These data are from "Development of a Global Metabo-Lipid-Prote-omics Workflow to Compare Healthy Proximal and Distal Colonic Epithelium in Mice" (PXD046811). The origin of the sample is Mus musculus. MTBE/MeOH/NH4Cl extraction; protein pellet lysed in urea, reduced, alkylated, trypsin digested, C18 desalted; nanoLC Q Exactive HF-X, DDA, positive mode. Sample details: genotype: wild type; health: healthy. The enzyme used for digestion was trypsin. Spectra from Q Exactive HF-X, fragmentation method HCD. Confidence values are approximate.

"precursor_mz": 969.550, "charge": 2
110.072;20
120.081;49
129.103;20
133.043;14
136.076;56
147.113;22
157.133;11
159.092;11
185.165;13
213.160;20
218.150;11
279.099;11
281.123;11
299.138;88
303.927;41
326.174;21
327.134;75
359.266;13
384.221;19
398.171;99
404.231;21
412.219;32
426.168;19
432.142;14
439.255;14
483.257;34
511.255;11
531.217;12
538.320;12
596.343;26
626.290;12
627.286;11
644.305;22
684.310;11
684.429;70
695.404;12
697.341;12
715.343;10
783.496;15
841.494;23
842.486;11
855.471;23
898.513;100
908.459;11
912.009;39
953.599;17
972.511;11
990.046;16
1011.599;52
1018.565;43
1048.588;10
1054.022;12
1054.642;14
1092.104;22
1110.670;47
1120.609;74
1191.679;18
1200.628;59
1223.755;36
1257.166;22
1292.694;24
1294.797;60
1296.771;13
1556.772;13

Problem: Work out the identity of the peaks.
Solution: 147.113 = y1 | 218.150 = y2 | 404.231 = y3 | 841.494 = y7 | 898.513 = y8 | 1011.599 = y9 | 1110.670 = y10 | 1223.755 = y11 | 1294.797 = y12 | 531.217 = b5 | 644.305 = b6 | 715.343 = b7 | 129.103 = y1-18 | 626.290 = b6-18 | 627.286 = b6-17 | 697.341 = b7-18 | 412.219 = internal PSNI | 483.257 = internal PSNIA | 596.343 = internal PSNIAI | 159.092 = Imm-W

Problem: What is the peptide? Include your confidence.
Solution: MTPSNIAIVLGPNLLWAK (prob. 99%)